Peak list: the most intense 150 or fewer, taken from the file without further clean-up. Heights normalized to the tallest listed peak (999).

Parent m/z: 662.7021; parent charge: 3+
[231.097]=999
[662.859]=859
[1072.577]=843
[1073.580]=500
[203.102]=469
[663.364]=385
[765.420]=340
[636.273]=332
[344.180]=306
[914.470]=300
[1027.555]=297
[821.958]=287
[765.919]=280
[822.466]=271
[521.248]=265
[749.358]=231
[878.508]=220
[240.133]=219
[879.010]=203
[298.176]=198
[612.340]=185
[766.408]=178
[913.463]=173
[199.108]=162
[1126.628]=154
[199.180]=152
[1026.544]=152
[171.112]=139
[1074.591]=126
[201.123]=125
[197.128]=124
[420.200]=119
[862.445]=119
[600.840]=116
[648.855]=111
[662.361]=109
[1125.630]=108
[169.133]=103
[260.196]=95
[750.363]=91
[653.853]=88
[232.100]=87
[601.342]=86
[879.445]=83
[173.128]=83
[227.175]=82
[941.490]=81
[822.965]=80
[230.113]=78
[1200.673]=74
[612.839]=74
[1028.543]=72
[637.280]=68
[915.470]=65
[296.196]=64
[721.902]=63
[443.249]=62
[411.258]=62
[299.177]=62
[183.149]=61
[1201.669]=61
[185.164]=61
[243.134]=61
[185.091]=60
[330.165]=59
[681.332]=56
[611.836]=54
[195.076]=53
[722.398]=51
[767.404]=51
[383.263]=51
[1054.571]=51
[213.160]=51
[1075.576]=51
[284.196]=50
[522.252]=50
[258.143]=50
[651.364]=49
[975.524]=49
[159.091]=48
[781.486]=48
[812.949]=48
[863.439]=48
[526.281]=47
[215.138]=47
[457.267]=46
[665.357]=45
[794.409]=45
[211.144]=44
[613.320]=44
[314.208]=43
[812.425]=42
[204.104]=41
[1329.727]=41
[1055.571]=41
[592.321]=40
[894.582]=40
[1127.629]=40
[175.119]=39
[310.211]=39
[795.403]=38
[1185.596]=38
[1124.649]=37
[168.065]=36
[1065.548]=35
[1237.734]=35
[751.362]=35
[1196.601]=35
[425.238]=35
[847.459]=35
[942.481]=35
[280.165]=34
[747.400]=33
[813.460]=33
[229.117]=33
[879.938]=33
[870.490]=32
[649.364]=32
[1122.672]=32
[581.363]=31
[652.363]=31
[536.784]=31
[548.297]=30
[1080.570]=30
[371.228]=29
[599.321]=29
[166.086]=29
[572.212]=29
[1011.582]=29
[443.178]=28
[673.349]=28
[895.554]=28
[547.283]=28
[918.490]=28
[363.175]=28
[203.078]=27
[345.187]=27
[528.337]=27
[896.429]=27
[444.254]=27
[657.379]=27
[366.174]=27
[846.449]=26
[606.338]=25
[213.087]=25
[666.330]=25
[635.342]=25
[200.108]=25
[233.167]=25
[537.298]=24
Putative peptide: TEILSLEKPLLLDTGMGR (very strong, 99%)
Modifications: none
Chemical formula: C87H152N22O28S
Error: -1.1 ppm
Observed mass: 1985.084 Da
Residues whose order the peaks leave open: T1-E2, M16-G17
Fragment matches: internal-LS-CO (173.128); y1 (175.119); internal-PL-CO (183.149); internal-IL-CO (199.180); internal-LS (201.123); a2 (203.102); a2 iso1 (204.104); internal-PL (211.144); b2-H2O (213.087); internal-EI-CO (215.138); internal-IL (227.175); internal-LD (229.117); b2 (231.097); b2 iso1 (232.100); internal-EK-H2O (240.133); internal-EI (243.134); internal-EK (258.143); internal-ILS-H2O (296.196); internal-ILS (314.208); internal-SLE (330.165); b3 (344.180); y3 (363.175); y7-H2O++ (366.174); internal-LEK (371.228); y4 (420.200); internal-EILS (443.249); internal-EILS iso1 (444.254); b4 (457.267); y5 (521.248); y5 iso1 (522.252); b5-H2O (526.281); y10++ (536.784); y11-NH3++ (592.321); y11++ (600.840); y11++ iso1 (601.342); y6 (636.273); y6 iso1 (637.280); b6 (657.379); y12++ (665.357); y13++ (721.902); y13++ iso1 (722.398); y7 (749.358); y7 iso1 (750.363); y7 iso2 (751.362); y14++ (765.420); y14++ iso1 (765.919); y15-H2O++ (812.949); y15++ (821.958); y15++ iso1 (822.466); y15++ iso2 (822.965); y8 (862.445); y16++ (878.508); y16++ iso1 (879.010); y9 (975.524); b9 (1011.582); y10-H2O (1054.571); y10-H2O iso1 (1055.571); y10 (1072.577); y10 iso1 (1073.580); y10 iso2 (1074.591); b10 (1124.649); y11 (1200.673); y11 iso1 (1201.669); b11 (1237.734); y12 (1329.727)
Probably co-isolated: TPVLFDVYEIK (2+, m/z 662.36): b2 (199.108); y2 (260.196); b3 (298.176); b4 (411.258); y5 (651.364); b6 (673.349); y7 (913.463); y8 (1026.544)

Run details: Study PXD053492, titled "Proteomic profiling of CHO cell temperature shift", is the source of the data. The sample was prepared from Cricetulus griseus. The sample: strain: CHO-K1 (monoclonal antibody producing); material: cells; medium: SFM-II; treatment: temperature shift to 31 °C. Digested with trypsin. The measurements used Orbitrap Eclipse as the mass spectrometer and HCD for fragmentation.